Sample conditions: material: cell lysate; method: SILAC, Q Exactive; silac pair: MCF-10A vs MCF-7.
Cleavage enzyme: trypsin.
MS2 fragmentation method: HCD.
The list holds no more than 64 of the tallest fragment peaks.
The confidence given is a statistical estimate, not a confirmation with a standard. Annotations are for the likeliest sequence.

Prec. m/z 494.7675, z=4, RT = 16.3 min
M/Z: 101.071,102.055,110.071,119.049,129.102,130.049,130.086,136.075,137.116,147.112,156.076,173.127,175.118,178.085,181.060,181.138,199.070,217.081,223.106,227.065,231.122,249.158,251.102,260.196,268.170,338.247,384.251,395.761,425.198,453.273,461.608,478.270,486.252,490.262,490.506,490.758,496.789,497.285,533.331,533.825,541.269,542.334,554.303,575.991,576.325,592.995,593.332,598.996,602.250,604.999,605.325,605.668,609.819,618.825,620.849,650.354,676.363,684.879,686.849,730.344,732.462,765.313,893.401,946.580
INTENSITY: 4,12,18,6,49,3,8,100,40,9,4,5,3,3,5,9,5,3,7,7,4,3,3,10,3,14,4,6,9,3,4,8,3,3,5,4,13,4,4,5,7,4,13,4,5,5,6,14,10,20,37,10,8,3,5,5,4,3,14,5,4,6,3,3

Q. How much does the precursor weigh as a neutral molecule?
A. With 1.00728 as the proton mass, (m/z − 1.00728) × 4 = 1975.041 Da.

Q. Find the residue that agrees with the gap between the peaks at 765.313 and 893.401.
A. The separation is 128.088, consistent with lysine (K) at residue mass 128.095.

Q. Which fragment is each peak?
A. {"102.055": "E immonium", "110.071": "H immonium", "129.102": "y1-H2O", "130.086": "y1-NH3", "136.075": "Y immonium", "147.112": "y1", "223.106": "a2", "251.102": "b2", "260.196": "y2", "490.262": "p-H2O(4+)", "490.506": "p-NH3(4+)", "490.758": "p-NH3(4+)+i", "542.334": "y9(2+)", "575.991": "y15(3+)", "576.325": "y15(3+)+i", "604.999": "y16(3+)", "732.462": "y6", "765.313": "b7", "893.401": "b8", "946.580": "y8"}

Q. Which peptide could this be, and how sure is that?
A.
1) YSGREGDKHTLSKKELK (confident, 99%)

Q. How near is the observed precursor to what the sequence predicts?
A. With a calculated m/z of 494.7694, the error comes to -3.9 ppm.

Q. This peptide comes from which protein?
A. Protein S100-A6 (S100A6, P06703), residues 19 to 35.

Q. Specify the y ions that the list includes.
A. y1, y2, y6, y8, y9, y15 and y16.